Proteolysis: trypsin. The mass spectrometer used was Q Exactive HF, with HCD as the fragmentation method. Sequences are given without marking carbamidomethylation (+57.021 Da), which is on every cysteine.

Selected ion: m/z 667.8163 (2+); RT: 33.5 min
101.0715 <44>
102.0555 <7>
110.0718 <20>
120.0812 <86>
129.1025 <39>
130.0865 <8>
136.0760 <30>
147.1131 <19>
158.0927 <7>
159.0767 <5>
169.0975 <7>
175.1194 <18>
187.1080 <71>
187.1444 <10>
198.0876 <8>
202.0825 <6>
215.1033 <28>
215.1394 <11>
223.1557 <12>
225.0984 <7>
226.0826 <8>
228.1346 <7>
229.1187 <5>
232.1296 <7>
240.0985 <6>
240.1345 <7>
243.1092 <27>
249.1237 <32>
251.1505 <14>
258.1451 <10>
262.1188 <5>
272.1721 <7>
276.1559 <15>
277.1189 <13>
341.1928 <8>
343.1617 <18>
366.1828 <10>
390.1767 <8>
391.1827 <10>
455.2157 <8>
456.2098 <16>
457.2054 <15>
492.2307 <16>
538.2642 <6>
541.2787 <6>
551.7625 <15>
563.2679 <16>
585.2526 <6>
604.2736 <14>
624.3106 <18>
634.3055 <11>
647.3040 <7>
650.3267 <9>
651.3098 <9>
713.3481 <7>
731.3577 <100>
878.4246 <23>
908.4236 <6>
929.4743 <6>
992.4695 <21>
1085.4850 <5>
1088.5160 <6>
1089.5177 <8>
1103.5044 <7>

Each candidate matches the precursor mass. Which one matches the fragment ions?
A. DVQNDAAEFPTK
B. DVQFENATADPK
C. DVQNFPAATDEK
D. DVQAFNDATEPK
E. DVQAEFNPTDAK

Choice C, DVQNFPAATDEK.

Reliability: very high, 99%
Marked peaks: 101.0715 = imm. Q, 102.0555 = imm. E, 120.0812 = imm. F, 129.1025 = y1-H2O, 130.0865 = y1-NH3, 147.1131 = y1, 169.0975 = internal-PA, 187.1080 = a2, 215.1033 = b2, 228.1346 = internal-VQ, 240.1345 = internal-PAA, 243.1092 = internal-QN, 258.1451 = y2-H2O, 262.1188 = internal-NF, 276.1559 = y2, 343.1617 = b3, 366.1828 = y7 2+, 390.1767 = internal-QNF, 391.1827 = y3, 456.2098 = internal-PAATD, 457.2054 = b4, 492.2307 = y4, 551.7625 = y10-H2O 2+, 563.2679 = y5, 585.2526 = internal-PAATDE, 604.2736 = b5, 634.3055 = y6, 713.3481 = y7-H2O, 731.3577 = y7, 878.4246 = y8, 992.4695 = y9, 1103.5044 = y10-NH3